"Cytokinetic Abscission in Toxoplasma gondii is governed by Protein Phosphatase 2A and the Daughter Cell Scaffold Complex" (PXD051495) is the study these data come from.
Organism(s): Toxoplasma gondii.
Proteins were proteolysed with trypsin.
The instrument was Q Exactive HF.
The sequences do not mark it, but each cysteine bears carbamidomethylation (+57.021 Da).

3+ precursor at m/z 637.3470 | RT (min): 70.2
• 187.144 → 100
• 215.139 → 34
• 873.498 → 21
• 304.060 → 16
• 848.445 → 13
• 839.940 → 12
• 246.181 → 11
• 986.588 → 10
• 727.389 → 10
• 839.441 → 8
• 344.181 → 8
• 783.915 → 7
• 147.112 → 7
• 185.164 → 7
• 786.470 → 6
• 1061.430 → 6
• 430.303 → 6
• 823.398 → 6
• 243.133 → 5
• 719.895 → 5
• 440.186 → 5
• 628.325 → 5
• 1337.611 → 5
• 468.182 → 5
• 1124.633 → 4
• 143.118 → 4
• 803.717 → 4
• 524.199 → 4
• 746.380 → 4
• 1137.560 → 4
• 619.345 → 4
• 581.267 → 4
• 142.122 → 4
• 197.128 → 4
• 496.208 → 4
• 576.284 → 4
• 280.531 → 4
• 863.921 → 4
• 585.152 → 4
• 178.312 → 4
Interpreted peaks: a(2) at 187.144; b(2) at 215.139; y(9) at 873.498; y(16)^2 at 848.445; y(16)-NH3^2 at 839.940; y(2) at 246.181; y(10) at 986.588; y(14)^2 at 727.389; y(16)-H2O^2 at 839.441; b(3) at 344.181; y(15)^2 at 783.915; y(1) at 147.112; y(8) at 786.470; y(4) at 430.303; internal LE at 243.133; internal TDNH at 468.182; y(12)^2 at 619.345; b(2)-H2O at 197.128
Potential peptides:
* TLELTDNHISGGLEALVK, very strong
Monoisotopic mass: 1909.0157 Da
Matched intensity: 71%
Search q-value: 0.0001
Taxon: Toxoplasma gondii
Measured neutral mass: 1909.019 Da
Order not shown by the fragments: T1-L2, T5-D6, N7-H8, G11-E14, A15-L16